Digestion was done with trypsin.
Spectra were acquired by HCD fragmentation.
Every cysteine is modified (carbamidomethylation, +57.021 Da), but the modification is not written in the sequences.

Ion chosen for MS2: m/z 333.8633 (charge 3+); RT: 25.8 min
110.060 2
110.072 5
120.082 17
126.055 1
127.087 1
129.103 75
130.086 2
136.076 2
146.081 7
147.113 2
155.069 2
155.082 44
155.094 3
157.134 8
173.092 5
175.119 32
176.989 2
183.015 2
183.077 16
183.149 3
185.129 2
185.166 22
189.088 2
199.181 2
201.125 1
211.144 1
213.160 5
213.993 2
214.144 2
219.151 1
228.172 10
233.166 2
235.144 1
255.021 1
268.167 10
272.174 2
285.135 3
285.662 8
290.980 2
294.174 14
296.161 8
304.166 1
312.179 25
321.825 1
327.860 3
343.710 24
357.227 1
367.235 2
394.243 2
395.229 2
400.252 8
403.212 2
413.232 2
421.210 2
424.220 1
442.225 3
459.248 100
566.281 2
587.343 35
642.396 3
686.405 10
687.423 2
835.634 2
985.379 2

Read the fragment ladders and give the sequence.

The precursor is at m/z 333.8633, its charge is 3+, and its neutral mass is 998.568 Da.

Reading the y ions from the C-terminus, with water plus a proton (19.018) as the start:
y1 175.119: +156.101 = R
y2 312.179: +137.060 = H
y3 459.248: +147.069 = F
y4 587.343: +128.095 = K
y5 686.405: +99.062 = V
Interval from the last y ion to the full peptide (MH+): 313.17 = an unresolved gap

Result: <313.17>VKFHR, incomplete where a mass is shown.

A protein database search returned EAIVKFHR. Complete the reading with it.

EAI weighs 313.164, for the gap of 313.17.
The peptide's calculated mass is 998.566 Da.

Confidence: 99%
What each peak is: 110.072 immonium H; 120.082 immonium F; 157.134 internal AI-CO; 173.092 a2+; 175.119 y1+; 183.077 b2-H2O+; 185.129 internal AI; 185.166 internal IV-CO; 213.160 internal IV; 228.172 internal VK; 285.135 internal FH; 285.662 y4-NH3++; 294.174 y4++; 296.161 b3-H2O+; 312.179 y2+; 327.860 parent-H2O+++; 343.710 y5++; 395.229 b4-H2O+; 400.252 y6++; 413.232 internal KFH; 442.225 y3-NH3+; 459.248 y3+; 587.343 y4+; 686.405 y5+